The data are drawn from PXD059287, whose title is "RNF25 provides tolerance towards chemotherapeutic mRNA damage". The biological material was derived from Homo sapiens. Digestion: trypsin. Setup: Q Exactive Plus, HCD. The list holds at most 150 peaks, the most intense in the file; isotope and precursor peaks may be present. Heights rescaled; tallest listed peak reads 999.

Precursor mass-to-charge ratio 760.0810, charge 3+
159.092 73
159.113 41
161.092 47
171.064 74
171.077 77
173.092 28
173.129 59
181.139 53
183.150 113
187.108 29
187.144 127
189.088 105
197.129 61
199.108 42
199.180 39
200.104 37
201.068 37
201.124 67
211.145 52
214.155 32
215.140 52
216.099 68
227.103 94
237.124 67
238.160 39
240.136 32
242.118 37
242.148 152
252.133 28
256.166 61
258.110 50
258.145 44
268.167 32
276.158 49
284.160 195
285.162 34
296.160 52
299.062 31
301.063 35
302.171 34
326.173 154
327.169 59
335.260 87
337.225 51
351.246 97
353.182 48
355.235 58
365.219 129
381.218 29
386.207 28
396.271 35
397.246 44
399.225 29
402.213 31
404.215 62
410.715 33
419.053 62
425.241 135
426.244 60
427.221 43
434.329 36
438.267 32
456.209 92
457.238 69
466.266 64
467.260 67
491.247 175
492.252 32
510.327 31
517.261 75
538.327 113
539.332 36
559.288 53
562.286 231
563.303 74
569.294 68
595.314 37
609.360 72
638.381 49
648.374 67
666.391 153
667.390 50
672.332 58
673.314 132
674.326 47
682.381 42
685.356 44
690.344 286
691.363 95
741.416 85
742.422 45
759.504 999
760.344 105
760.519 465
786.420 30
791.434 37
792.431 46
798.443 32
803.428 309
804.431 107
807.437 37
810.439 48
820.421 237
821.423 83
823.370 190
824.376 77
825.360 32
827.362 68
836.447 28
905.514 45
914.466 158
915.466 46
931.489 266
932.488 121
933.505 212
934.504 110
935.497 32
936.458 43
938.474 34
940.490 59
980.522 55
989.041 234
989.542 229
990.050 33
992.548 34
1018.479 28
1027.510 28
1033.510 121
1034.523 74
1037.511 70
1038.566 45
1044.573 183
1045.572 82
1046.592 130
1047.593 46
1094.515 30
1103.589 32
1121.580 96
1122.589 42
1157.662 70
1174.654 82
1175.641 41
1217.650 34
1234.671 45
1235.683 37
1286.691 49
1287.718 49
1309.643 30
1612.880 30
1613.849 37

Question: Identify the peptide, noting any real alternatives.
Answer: TSLPPGLPTQELLQIQASQEK (99%)

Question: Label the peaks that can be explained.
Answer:
a2: 161.092
b2-18: 171.077
b2: 189.088
y4-18(2+): 237.124
internal PPG: 252.133
y2-18: 258.145
internal PGL: 268.167
y2: 276.158
b3-18: 284.160
b3-18+i: 285.162
b3: 302.171
internal PTQ: 327.169
internal LLQ: 355.235
internal LPPG: 365.219
b4-18: 381.218
y3-18: 386.207
b4: 399.225
y7(2+): 402.213
y3: 404.215
internal PTQE: 456.209
y8-18(2+): 457.238
internal PGLPT: 466.266
y4: 491.247
y4+i: 492.252
y5: 562.286
internal PTQEL: 569.294
b7-18: 648.374
b7: 666.391
b7+i: 667.390
y6-18: 672.332
y6-17: 673.314
internal PTQELL: 682.381
y6: 690.344
y7: 803.428
y7+i: 804.431
y8-17: 914.466
y8-17+i: 915.466
y8: 931.489
y8+i: 932.488
y18-17(2+): 980.522
y18(2+): 989.041
y18(2+)+i: 989.542
y18(2+)+2i: 990.050
b10: 992.548
y9: 1044.573
y9+i: 1045.572
b11-18: 1103.589
b11: 1121.580
b11+i: 1122.589
y10: 1157.662
b12-17: 1217.650
b12: 1234.671
b12+i: 1235.683
y11: 1286.691

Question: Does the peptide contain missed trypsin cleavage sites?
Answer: Count: 0.